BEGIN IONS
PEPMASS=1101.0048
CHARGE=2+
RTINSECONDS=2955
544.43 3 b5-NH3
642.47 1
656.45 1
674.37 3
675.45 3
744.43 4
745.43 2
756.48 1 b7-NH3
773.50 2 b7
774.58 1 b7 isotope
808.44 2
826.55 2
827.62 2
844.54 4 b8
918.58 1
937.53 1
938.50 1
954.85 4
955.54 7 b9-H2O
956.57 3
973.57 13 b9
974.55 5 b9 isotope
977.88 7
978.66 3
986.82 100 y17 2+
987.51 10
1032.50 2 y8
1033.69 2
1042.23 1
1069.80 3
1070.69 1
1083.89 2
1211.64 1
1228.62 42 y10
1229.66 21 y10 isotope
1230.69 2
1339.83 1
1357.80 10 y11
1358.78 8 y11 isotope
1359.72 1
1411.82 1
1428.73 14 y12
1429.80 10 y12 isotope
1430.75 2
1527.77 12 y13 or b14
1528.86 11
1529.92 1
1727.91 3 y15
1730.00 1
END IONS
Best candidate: TQPM[Oxidation]SIVAEPVNEDYSNYK
Chance of being right: 99%
Could also be: n/a
Chemical formula: C95H145N23O35S | Calculated monoisotopic mass: 2199.9994 Da | Order taken from the database: T1-Q2, P3-M4, S5-V7, P10-V11, N12-K19

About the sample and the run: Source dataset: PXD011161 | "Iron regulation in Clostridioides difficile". The specimen is from Clostridioides difficile 050-P50-2011. The study examines how Clostridioides difficile adapts to iron limitation and what role the ferric uptake regulator Fur plays, using transcriptomics, proteomics and metabolomics. Wild type and a fur mutant were grown in minimal medium with low (0.2 µM) or high (15 µM) iron and harvested in exponential phase. Sample conditions: material: cells (cytoplasmic proteome); genotype: wild type; treatment: high iron; dose: 15 µM iron; time: exponential growth phase; medium: Clostridium difficile minimal medium (CDMM). Digestion protease: trypsin. Fragmentation: CID; instrument: LTQ Orbitrap Elite. Fragment m/z values are accurate only to about 0.5.